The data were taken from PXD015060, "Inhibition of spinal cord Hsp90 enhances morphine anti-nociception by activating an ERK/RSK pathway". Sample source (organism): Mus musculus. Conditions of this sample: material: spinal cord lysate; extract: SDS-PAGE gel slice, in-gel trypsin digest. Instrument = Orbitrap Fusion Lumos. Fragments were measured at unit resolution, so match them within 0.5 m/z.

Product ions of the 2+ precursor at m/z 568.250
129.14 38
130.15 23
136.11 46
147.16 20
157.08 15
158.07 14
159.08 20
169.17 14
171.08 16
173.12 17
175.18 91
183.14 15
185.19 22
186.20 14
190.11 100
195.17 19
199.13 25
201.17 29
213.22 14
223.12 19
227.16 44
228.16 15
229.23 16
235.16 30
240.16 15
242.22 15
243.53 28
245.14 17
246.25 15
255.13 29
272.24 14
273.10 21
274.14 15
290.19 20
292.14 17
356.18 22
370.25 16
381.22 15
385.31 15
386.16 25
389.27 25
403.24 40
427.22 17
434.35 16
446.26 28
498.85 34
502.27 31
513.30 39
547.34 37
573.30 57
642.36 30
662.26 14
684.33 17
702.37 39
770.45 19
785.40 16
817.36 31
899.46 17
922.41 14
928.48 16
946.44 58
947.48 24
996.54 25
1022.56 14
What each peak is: 175.18 (y(1)) | 290.19 (y(2)) | 403.24 (y(3)) | 502.27 (y(4)) | 573.30 (y(5)) | 702.37 (y(6)) | 817.36 (y(7)) | 946.44 (y(8)) | 190.11 (b(1)) | 157.08 (y(1)-H2O) | 273.10 (y(2)-NH3) | 386.16 (y(3)-NH3) | 684.33 (y(6)-H2O) | 928.48 (y(8)-H2O) | 947.48 (y(8) iso1)
Interpretation: [+42.0106]-M[+15.9949]EDEAVLDR
Confidence in the match: 99%
Elemental formula: C45H74N12O20S
Calculated monoisotopic mass: 1134.4863 Da
Intensity explained: 36%
Cleavages seen: 8 of 8
Protein: Electrogenic sodium bicarbonate cotransporter 1 (Slc4a4, O88343)
Protein positions: 1-9
Species: Mus musculus
Neutral mass: 1134.485 Da
Residues whose order the peaks leave open: none